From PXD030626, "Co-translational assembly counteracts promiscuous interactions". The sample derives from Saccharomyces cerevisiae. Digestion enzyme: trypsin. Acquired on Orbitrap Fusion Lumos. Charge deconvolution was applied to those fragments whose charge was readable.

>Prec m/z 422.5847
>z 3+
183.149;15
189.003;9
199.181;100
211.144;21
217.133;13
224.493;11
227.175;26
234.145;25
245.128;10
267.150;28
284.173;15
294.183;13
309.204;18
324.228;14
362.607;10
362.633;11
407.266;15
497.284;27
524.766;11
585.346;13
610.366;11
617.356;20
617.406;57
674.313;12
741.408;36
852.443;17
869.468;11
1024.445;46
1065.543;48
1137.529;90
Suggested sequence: GILLQMLGGVHK - 0.90
Mods: none; Chemical formula: C57H100N16O14S; Share of listed intensity explained: 15%; Backbone bonds with an ion: 5 of 11; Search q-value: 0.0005; Precursor neutral mass: 1264.732 Da; Residues the ladder does not order: G1-L4, G8-V10, H11-K12
Assigned peaks: 284.173 y2, 497.284 y5, 610.366 y6, 741.408 y7, 852.443 y8-NH3, 869.468 y8